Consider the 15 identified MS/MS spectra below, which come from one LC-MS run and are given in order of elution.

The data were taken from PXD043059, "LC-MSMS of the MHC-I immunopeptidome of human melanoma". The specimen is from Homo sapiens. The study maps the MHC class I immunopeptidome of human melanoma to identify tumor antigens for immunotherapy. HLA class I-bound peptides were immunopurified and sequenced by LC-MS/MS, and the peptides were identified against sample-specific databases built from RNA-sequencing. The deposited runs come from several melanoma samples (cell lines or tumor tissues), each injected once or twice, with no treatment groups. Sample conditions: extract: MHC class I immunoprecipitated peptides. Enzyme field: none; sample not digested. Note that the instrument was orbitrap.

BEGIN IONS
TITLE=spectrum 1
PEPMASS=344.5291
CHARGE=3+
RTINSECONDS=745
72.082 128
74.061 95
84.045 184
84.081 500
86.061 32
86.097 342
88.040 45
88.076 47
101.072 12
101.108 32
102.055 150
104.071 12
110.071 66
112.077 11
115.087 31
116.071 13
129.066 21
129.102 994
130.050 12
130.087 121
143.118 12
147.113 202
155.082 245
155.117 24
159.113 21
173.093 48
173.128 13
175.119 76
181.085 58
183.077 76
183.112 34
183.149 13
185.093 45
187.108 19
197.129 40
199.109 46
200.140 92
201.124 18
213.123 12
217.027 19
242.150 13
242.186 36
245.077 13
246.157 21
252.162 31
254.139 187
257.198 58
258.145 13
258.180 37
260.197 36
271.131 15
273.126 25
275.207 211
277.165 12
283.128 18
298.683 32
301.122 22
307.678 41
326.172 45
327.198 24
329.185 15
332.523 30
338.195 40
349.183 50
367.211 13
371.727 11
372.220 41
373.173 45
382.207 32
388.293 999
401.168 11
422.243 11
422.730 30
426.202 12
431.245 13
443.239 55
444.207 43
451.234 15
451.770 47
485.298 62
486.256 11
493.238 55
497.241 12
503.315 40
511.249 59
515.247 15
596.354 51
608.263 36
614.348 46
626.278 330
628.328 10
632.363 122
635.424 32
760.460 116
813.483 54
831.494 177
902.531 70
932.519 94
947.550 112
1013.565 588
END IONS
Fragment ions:
147.113,y1 +K
74.061,y1 2+
275.207,y2 +K
388.293,y3 +L
503.315,y4 +D
252.162,y4 2+
632.363,y5 +E
760.460,y6 +K
831.494,y7 +A
902.531,y8 +A
451.770,y8 2+
443.239,b8 2+
129.102,y1-H2O
130.087,y1-NH3
257.198,y2-H2O
258.180,y2-NH3
614.348,y5-H2O
307.678,y5-H2O 2+
371.727,y6-H2O 2+
372.220,y6-NH3 2+
813.483,y7-H2O
183.077,b2-H2O
382.207,b4-H2O
511.249,b5-H2O
626.278,b6-H2O
102.055,a1
173.093,a2
200.140,int. AK
242.186,int. LK
245.077,int. ED
258.145,int. KE
329.185,int. AKE
373.173,int. KED
444.207,int. AKED
486.256,int. KEDL
84.045,imm(E-H2O)
84.081,imm(K-NH3)
86.097,imm(L/I)
88.040,imm(D)
101.108,imm(K)
First choice: EAAKEDLKK [0.99]

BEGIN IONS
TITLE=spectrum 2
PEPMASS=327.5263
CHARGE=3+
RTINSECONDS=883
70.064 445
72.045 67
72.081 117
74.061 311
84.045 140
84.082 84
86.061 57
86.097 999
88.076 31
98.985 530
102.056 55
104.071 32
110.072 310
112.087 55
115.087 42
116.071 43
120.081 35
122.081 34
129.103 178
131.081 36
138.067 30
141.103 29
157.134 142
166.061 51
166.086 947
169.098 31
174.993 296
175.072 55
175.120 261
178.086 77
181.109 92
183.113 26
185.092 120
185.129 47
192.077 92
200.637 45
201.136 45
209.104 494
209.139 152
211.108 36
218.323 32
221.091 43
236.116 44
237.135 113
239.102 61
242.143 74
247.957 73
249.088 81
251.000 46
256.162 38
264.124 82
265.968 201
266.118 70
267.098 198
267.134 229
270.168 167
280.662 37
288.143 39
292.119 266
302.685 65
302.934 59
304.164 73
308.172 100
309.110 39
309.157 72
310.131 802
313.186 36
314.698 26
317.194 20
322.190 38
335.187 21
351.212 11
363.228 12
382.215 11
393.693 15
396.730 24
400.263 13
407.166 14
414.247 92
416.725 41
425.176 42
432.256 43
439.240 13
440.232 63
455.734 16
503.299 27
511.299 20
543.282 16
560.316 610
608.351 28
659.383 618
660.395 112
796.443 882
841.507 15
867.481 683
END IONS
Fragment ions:
175.120,y1 +R
304.164,y2 +E
432.256,y3 +K
503.299,y4 +A
560.316,y5 +G
280.662,y5 2+
659.383,y6 +V
796.443,y7 +H
867.481,y8 +A
185.129,b2 +LA
322.190,b3 +H
414.247,y3-H2O
543.282,y5-NH3
157.134,a2
308.172,int. AHV
72.081,imm(V)
84.045,imm(E-H2O)
84.082,imm(K-NH3)
86.097,imm(L/I)
102.056,imm(E)
110.072,imm(H)
112.087,imm(R-NH3)
First choice: LAHVGAKER [0.99]

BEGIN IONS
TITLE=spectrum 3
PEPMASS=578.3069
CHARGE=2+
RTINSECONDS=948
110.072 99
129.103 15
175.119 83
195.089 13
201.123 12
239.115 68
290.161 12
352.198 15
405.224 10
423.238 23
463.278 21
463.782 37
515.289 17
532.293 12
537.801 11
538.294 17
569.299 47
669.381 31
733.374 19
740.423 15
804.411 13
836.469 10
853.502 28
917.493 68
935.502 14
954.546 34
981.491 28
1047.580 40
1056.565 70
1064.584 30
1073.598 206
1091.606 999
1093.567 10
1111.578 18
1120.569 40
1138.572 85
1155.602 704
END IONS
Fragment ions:
175.119,y1 +R
733.374,y6
804.411,y7 +A
917.493,y8 +I
239.115,b2 +HT
352.198,b3 +I
423.238,b4 +A
981.491,b9
669.381,y6-CH4SO
853.502,y8-CH4SO
954.546,y9-CH4SO
405.224,b4-H2O
569.299,precursor-H2O 2+
1155.602,precursor
110.072,imm(H)
First choice: HTIAPM(ox)GTRR [0.90]

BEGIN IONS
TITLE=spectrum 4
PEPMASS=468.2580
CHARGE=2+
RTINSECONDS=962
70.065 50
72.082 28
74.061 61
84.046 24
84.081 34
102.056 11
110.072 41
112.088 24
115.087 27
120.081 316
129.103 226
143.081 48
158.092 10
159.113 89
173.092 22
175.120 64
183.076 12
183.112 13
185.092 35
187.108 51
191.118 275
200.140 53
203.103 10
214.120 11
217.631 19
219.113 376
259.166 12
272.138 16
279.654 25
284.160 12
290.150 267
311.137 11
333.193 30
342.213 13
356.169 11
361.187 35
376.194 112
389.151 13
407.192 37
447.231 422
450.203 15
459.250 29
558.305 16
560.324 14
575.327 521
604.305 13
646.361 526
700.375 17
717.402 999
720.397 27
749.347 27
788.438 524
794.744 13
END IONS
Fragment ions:
175.120,y1 +R
376.194,y3 +SN
447.231,y4 +A
575.327,y5 +K
646.361,y6 +A
717.402,y7 +A
788.438,y8 +A
219.113,b2 +FA
290.150,b3 +A
361.187,b4 +A
560.324,b6 +KA
158.092,y1-NH3
558.305,y5-NH3
279.654,y5-NH3 2+
700.375,y7-NH3
272.138,b3-H2O
191.118,a2
333.193,a4
459.250,precursor-H2O 2+
115.087,int. AA-CO
143.081,int. AA
200.140,int. AK
214.120,int. AAA
342.213,int. AAAK
84.081,imm(K-NH3)
112.088,imm(R-NH3)
120.081,imm(F)
First choice: FAAAKASNR [0.99]

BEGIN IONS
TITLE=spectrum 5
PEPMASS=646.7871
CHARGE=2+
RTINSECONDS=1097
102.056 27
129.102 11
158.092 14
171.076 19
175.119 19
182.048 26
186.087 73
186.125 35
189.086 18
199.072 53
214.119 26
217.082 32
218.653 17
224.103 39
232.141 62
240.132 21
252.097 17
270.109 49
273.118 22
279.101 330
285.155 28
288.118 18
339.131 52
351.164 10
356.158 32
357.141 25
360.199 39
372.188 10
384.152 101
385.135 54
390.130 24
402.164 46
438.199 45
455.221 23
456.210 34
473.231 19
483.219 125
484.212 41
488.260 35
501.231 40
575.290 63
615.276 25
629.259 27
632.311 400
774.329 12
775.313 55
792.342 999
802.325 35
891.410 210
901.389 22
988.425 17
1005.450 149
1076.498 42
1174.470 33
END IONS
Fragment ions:
232.141,y2 +RG
632.311,y6
792.342,y8 +CG
891.410,y9 +V
1005.450,y10 +N
1076.498,y11 +A
217.082,b2 +ES
288.118,b3 +A
402.164,b4 +N
501.231,b5 +V
615.276,y6-NH3
774.329,y8-H2O
775.313,y8-NH3
988.425,y10-NH3
199.072,b2-H2O
270.109,b3-H2O
384.152,b4-H2O
385.135,b4-NH3
483.219,b5-H2O
102.056,a1
189.086,a2
158.092,int. AN-CO
186.087,int. AN
186.125,int. NV-CO
214.119,int. NV
273.118,int. SAN
285.155,int. ANV
372.188,int. SANV
First choice: ESANVCGSQQGRG [0.98]

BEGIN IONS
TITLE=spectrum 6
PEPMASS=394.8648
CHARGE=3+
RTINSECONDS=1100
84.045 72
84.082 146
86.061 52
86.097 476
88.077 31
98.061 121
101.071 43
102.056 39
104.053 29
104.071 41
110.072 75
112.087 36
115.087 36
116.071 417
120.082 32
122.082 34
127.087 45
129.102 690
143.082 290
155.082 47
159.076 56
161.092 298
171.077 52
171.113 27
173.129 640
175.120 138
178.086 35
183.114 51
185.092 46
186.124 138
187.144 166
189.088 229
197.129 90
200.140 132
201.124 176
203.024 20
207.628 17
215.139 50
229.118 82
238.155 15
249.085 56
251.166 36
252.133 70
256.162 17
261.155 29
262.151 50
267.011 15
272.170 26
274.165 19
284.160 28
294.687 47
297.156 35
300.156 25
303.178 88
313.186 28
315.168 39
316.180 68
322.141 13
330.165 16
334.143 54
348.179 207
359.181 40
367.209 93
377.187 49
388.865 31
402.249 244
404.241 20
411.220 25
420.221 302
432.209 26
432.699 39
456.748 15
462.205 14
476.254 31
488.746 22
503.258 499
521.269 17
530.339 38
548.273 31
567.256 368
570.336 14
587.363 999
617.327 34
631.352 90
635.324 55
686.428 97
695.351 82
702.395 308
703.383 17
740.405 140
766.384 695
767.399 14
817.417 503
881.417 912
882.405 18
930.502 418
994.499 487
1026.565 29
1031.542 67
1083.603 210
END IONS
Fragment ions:
175.120,y1 +R
262.151,y2 +S
420.221,y4 +AS
567.256,y5 +M(ox)
695.351,y6 +K
348.179,y6 2+
766.384,y7 +A
881.417,y8 +D
994.499,y9 +I
548.273,y10 2+ +T
189.088,b2 +ST
503.258,y5-CH4SO
631.352,y6-CH4SO
316.180,y6-CH4SO 2+
702.395,y7-CH4SO
817.417,y8-CH4SO
432.209,y8-H2O 2+
432.699,y8-NH3 2+
930.502,y9-CH4SO
488.746,y9-H2O 2+
1031.542,y10-CH4SO
171.077,b2-H2O
284.160,b3-H2O
300.156,b6-NH3 2+
161.092,a2
388.865,precursor-H2O 3+
315.168,int. DAK
330.165,int. TID
462.205,int. DAKM(ox)
84.082,imm(K-NH3)
86.097,imm(L/I)
104.053,imm(M)
112.087,imm(R-NH3)
First choice: STIDAKM(ox)ASSR [0.99]

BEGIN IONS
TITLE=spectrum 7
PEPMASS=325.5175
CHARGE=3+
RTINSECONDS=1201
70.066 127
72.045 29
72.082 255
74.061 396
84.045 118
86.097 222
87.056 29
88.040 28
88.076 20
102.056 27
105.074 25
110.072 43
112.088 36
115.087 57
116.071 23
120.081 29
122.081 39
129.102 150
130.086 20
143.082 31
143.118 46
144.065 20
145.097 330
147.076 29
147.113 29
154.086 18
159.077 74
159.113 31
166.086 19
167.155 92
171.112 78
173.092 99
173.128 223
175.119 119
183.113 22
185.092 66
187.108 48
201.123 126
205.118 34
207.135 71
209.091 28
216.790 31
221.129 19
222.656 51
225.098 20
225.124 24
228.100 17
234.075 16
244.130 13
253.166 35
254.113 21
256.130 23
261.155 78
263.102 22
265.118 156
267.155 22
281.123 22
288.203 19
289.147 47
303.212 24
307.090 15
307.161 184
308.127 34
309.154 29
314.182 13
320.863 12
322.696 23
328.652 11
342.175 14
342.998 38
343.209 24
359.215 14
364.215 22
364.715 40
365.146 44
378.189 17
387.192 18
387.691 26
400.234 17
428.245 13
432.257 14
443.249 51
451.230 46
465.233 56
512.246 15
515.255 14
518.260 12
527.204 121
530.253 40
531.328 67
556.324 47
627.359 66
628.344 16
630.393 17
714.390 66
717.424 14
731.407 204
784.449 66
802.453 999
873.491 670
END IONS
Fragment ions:
175.119,y1 +R
288.203,y2 +L
222.656,y3 2+ +R
322.696,y5 2+ +AE
802.453,y7 +AS
873.491,y8 +A
173.092,b2 +TA
244.130,b3 +A
556.324,y4-NH3
627.359,y5-NH3
314.182,y5-NH3 2+
714.390,y6-NH3
784.449,y7-H2O
428.245,y8-H2O 2+
74.061,a1
145.097,a2
115.087,int. AA-CO
143.082,int. AA
159.077,int. AS
84.045,imm(E-H2O)
86.097,imm(L/I)
102.056,imm(E)
112.088,imm(R-NH3)
First choice: TAASAERLR [0.99]

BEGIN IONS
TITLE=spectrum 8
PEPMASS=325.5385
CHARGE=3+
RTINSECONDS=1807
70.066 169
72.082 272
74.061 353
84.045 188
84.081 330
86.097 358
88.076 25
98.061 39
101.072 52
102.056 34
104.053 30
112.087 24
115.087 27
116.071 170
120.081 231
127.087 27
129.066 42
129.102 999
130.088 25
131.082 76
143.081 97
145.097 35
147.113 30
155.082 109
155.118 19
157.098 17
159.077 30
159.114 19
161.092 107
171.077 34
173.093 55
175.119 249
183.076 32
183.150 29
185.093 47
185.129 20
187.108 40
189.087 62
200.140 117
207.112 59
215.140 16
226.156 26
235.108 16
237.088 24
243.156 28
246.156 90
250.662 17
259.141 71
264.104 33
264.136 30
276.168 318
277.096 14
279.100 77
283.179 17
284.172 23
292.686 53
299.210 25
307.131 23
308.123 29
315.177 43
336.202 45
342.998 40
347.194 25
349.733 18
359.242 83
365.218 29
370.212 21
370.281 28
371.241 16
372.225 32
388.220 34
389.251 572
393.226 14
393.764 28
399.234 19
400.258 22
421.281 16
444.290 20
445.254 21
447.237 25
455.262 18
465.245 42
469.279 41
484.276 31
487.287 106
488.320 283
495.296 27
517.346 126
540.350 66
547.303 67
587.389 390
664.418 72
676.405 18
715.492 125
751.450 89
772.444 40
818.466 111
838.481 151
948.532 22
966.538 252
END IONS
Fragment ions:
175.119,y1 +R
276.168,y2 +T
389.251,y3 +L
488.320,y4 +V
587.389,y5 +V
393.764,y7 2+ +AK
444.290,y8 2+ +T
189.087,b2 +ST
388.220,b4 +AK
487.287,b5 +V
259.141,y2-NH3
371.241,y3-H2O
372.225,y3-NH3
349.733,y6-NH3 2+
171.077,b2-H2O
370.212,b4-H2O
469.279,b5-H2O
161.092,a2
299.210,int. AKV
400.258,int. TAKV
72.082,imm(V)
74.061,imm(T)
84.081,imm(K-NH3)
86.097,imm(L/I)
112.087,imm(R-NH3)
First choice: STAKVVLTR [0.99]

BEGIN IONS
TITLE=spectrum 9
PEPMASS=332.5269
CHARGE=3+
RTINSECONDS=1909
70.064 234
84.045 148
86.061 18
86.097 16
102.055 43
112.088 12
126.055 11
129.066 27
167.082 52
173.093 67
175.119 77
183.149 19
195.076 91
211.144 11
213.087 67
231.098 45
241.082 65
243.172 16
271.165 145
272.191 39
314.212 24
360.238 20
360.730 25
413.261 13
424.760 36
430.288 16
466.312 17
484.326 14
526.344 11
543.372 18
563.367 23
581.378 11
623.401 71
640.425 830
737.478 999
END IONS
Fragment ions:
175.119,y1 +R
430.288,y3 +VR
543.372,y4 +I
272.191,y4 2+
640.425,y5 +P
737.478,y6 +P
413.261,y3-NH3
526.344,y4-NH3
623.401,y5-NH3
360.730,y6-NH3 2+
424.760,y7-H2O 2+
241.082,b2-H2O
102.055,a1
231.098,a2
183.149,int. PI-CO
211.144,int. PI
466.312,int. PIVR
563.367,int. PPIVR
70.064,imm(P)
84.045,imm(E-H2O)
86.097,imm(L/I)
112.088,imm(R-NH3)
First choice: EEPPIVRR [0.99]

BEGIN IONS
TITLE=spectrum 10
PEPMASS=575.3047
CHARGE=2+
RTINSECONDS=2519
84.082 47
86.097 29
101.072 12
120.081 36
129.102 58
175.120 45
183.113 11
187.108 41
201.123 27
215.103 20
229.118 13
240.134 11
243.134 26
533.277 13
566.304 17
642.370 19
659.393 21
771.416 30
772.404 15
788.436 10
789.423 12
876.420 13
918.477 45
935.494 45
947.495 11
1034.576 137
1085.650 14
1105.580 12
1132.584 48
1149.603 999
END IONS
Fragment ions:
175.120,y1 +R
659.393,y5
788.436,y6 +E
935.494,y7 +F
1034.576,y8 +V
215.103,b2 +DV
876.420,b7
642.370,y5-NH3
771.416,y6-NH3
918.477,y7-NH3
187.108,a2
566.304,precursor-H2O 2+
1149.603,precursor
101.072,imm(Q)
120.081,imm(F)
First choice: DVFEQTRVR [0.99]

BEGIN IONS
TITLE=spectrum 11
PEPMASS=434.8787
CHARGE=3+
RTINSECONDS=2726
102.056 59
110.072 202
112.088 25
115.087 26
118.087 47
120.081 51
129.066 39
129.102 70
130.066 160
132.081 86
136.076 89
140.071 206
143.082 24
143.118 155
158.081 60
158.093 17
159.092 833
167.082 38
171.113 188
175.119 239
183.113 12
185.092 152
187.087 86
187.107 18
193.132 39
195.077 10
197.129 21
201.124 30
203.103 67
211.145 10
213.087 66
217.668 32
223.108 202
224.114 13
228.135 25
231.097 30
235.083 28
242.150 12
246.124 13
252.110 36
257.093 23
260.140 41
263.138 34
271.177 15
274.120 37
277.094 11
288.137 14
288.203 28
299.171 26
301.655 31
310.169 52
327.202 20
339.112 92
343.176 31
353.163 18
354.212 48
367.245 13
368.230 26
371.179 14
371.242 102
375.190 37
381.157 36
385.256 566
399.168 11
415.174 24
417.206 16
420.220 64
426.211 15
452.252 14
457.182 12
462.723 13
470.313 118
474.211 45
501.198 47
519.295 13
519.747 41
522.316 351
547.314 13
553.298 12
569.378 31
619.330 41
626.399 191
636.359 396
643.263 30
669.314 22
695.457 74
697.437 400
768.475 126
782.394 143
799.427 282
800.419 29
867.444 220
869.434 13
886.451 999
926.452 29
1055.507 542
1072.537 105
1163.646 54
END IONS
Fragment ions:
175.119,y1 +R
288.203,y2 +I
385.256,y3 +P
193.132,y3 2+
522.316,y4 +H
636.359,y5 +N
799.427,y6 +Y
886.451,y7 +S
1072.537,y8 +W
231.097,b2 +ET
158.093,y1-NH3
271.177,y2-NH3
367.245,y3-H2O
368.230,y3-NH3
619.330,y5-NH3
310.169,y5-NH3 2+
782.394,y6-NH3
869.434,y7-NH3
1055.507,y8-NH3
213.087,b2-H2O
399.168,b3-H2O
102.056,a1
203.103,a2
211.145,int. PI
224.114,int. NH-CO
246.124,int. WS-CO
252.110,int. NH
260.140,int. TW-CO
274.120,int. WS
288.137,int. TW
415.174,int. YNH
110.072,imm(H)
112.088,imm(R-NH3)
136.076,imm(Y)
159.092,imm(W)
First choice: ETWSYNHPIR [0.99]

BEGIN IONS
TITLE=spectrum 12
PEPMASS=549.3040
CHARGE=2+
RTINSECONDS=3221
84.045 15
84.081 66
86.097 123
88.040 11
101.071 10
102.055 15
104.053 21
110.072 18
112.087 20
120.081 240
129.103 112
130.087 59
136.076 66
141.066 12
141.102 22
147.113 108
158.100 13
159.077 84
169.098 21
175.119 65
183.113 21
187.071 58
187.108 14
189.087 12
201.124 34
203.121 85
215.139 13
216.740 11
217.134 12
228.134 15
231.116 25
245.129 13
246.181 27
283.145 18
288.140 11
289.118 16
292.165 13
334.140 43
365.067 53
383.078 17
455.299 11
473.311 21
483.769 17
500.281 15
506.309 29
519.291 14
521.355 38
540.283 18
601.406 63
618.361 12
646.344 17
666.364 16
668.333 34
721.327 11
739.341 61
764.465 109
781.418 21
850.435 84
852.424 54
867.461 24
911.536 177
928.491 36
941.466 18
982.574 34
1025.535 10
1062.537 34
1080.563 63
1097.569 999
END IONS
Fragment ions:
147.113,y1 +K
246.181,y2 +V
473.311,y4 +NI
601.406,y5 +K
764.465,y6 +Y
911.536,y7 +F
982.574,y8 +A
187.071,b2 +DA
334.140,b3 +F
739.341,b6 +YKN
852.424,b7 +I
129.103,y1-H2O
130.087,y1-NH3
455.299,y4-H2O
721.327,b6-H2O
88.040,a1
159.077,a2
519.291,int. YKNI
84.081,imm(K-NH3)
86.097,imm(L/I)
120.081,imm(F)
136.076,imm(Y)
First choice: DAFYKNIVK [0.99]

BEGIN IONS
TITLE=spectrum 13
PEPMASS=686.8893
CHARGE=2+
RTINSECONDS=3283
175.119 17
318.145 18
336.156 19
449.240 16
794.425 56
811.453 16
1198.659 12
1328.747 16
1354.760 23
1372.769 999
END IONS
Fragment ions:
175.119,y1 +R
811.453,y7
336.156,b3 +STF
449.240,b4 +L
1198.659,b11
794.425,y7-NH3
318.145,b3-H2O
1372.769,precursor
First choice: STFLLPSRPAQR [0.90]

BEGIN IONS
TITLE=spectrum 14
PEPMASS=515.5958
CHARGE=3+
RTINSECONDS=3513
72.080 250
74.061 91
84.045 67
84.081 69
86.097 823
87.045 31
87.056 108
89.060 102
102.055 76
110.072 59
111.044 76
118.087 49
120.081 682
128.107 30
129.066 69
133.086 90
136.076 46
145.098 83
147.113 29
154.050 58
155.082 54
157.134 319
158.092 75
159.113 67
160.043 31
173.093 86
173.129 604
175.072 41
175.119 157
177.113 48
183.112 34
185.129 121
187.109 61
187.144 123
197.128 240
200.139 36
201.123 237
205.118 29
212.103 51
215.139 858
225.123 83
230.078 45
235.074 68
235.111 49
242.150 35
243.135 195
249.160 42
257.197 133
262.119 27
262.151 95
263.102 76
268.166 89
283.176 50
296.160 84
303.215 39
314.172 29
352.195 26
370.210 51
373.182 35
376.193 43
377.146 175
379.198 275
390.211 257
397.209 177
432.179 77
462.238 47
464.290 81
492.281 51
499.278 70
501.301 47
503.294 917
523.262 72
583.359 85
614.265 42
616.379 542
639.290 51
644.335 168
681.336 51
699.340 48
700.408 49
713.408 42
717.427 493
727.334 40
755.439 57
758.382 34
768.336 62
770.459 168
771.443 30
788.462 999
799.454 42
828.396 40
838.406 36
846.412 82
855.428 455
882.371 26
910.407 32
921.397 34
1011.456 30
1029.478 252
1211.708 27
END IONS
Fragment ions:
147.113,y1 +K
74.061,y1 2+
303.215,y2 +R
644.335,y5 +PED
758.382,y6 +N
855.428,y7 +P
201.123,b2 +TV
838.406,y7-NH3
183.112,b2-H2O
173.129,a2
377.146,int. FDN
72.080,imm(V)
84.045,imm(E-H2O)
84.081,imm(K-NH3)
86.097,imm(L/I)
87.056,imm(N)
102.055,imm(E)
120.081,imm(F)
First choice: TVFDNLPNPEDRK [0.95]

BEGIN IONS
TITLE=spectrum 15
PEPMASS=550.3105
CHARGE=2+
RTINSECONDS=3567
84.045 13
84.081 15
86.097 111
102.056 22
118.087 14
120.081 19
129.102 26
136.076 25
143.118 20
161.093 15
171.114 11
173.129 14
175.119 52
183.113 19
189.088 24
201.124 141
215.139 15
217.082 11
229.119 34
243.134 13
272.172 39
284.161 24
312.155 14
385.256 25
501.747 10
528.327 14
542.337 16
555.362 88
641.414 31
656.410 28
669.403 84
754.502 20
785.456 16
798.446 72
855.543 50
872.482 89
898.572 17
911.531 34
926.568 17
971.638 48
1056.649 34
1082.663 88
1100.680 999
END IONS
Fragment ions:
175.119,y1 +R
272.172,y2 +P
385.256,y3 +I
555.362,y5 +GI
669.403,y6 +N
798.446,y7 +E
911.531,y8 +L
189.088,b2 +TS
284.161,b3-H2O
161.093,a2
84.045,imm(E-H2O)
86.097,imm(L/I)
102.056,imm(E)
First choice: TSLENGIIPR [0.99]